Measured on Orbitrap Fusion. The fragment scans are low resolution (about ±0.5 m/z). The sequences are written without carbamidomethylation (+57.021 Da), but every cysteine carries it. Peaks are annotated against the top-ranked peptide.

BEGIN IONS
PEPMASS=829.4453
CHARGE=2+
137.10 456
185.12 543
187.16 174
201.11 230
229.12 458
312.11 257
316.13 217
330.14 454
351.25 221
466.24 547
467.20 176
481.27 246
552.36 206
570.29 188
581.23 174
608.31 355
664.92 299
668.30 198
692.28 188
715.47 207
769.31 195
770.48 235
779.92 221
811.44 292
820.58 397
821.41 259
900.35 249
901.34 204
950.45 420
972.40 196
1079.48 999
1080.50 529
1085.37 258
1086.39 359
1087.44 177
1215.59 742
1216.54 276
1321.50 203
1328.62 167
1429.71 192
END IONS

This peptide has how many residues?
The peptide is 13 residues long.

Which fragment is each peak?
185.12 y1 | 692.28 y5 | 821.41 y6 | 950.45 y7 | 1079.48 y8 | 1215.59 y9 | 608.31 y9^2 | 1328.62 y10 | 664.92 y10^2 | 1429.71 y11 | 715.47 y11^2 | 779.92 y12^2 | 229.12 b2 | 330.14 b3 | 312.11 b3-18 | 201.11 a2 | 820.58 parent-18^2 | 1080.50 y8+i | 1216.54 y9+i

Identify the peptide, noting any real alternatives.
VETLK[+8.0142]EEEEELK[+8.0142]R[+10.0083] - 0.99

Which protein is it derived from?
Bargin (BARGIN, Q6ZT62), residues 196 to 208; number of other genes with the same peptide: 1.